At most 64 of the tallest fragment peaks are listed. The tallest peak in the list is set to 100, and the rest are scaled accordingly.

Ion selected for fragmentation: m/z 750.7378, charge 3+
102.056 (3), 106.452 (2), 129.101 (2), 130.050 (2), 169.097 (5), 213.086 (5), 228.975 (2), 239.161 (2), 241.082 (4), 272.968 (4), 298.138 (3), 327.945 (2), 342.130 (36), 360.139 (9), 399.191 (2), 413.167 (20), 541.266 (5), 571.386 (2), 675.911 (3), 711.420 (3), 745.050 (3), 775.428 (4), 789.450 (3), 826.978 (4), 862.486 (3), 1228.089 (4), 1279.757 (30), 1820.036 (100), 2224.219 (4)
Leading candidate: [+42.0106]-SETAPAETAAPAPVEKSPAKKK
Estimated confidence: fairly confident
Next best: none in contention
Modified residues: acetylation on the N-terminus | Theoretical neutral mass: 2249.1903 Da | Mass error: +0.6 ppm | Explained intensity: 83% | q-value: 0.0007
Assigned peaks:
a1: 102.06
y1-H2O: 129.10
b1: 130.05
internal AP: 169.10
b2-H2O: 241.08
internal PAE: 298.14
b3-H2O: 342.13
b3: 360.14
b4-H2O: 413.17
y5: 571.39
y13 2+: 675.91
y14 2+: 711.42
parent-NH3 3+: 745.05
y12: 1279.76
y18: 1820.04

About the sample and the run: Sample: Mus musculus. The samples were not digested with a protease. The peptides were measured on Q Exactive.